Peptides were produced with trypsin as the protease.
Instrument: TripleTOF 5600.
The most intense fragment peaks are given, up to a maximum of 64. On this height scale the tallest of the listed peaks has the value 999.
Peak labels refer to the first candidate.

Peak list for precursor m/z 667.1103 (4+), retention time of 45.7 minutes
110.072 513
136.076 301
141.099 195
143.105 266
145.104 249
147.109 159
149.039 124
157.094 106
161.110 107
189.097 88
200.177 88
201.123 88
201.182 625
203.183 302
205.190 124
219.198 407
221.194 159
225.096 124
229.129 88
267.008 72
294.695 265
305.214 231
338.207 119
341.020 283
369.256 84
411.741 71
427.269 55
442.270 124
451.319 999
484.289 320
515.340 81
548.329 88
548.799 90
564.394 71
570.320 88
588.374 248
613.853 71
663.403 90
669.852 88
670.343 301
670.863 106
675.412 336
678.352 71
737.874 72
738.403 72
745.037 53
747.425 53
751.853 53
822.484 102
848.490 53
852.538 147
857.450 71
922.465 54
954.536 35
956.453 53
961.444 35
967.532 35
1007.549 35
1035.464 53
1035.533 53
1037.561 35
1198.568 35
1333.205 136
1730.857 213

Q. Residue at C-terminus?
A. K, that is, lysine.

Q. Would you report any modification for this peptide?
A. Yes: an iTRAQ 8-plex tag on the N-terminus, an iTRAQ 8-plex tag on K1 and an iTRAQ 8-plex tag on K14.

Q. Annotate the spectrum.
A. 451.319 -> y1 +K[+304.2054] | 588.374 -> y2 +H | 294.695 -> y2^2+ | 675.412 -> y3 +S | 338.207 -> y3^2+ | 822.484 -> y4 +F | 411.741 -> y4^2+ | 369.256 -> b1^2+ +[+304.2054]-K[+304.2054] | 852.538 -> b2 +D | 484.289 -> b3^2+ +D | 548.799 -> b4^2+ +E | 670.343 -> b6^2+ +EN | 1730.857 -> b9 +YLD | 922.465 -> b10^2+ +L | 956.453 -> y13-NH3^2+ | 1333.205 -> precursor^2+ | 225.096 -> int. SH | 110.072 -> immonium H | 136.076 -> immonium Y | 305.214 -> intact tag

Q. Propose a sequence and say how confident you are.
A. [+304.2054]-K[+304.2054]DDEENYLDLFSHK[+304.2054]
Estimated probability: 99%
Alternatives: n/a

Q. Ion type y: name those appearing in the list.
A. y1, y2, y3 and y4.

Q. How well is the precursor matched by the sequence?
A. The calculated m/z is 667.1114, so the error is -1.6 ppm.

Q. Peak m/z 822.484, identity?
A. The identity of the m/z 822.484 peak is y4: the last 4 residues (FSHK), charge 1+.

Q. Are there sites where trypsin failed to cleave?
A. 1 (after K1).